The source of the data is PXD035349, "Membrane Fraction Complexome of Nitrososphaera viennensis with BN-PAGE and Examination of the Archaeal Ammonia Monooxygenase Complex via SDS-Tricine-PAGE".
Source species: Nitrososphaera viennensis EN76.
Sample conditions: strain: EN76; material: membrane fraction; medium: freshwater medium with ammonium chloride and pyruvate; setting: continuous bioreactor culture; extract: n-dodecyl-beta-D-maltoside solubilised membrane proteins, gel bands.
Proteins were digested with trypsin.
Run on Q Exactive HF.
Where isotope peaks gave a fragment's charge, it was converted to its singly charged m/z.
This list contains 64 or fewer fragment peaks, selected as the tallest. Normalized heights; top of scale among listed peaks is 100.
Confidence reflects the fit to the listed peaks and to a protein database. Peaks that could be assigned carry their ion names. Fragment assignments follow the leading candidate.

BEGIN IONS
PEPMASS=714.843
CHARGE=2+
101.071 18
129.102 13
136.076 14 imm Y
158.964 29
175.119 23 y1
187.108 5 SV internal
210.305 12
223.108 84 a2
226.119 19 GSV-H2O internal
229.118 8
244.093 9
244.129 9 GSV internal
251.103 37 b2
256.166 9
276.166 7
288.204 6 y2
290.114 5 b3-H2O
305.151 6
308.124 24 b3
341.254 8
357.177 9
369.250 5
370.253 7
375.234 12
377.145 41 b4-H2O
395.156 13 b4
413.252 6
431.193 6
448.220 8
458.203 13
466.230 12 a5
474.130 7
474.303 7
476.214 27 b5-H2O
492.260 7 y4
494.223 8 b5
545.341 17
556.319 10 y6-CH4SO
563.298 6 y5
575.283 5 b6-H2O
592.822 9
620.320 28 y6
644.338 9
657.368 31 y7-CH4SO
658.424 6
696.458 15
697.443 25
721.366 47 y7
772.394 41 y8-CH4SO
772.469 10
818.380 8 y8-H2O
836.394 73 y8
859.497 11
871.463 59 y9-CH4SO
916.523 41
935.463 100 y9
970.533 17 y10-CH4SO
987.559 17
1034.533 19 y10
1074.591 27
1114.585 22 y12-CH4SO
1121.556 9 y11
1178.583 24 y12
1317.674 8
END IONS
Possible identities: {"SYGSVVDTGAGM(ox)LR": "confident, 99%"}
Modified residues: oxidation on M12
Formula: C59H97N17O22S
Calculated mass: 1427.6715 Da
Share of listed intensity explained: 68%
Bond coverage: 11 of 13
From protein: ABC efflux transporter, ATP-binding protein (NVIE_006460, A0A060HHQ7)
Order taken from the database: S1-Y2, G11-M12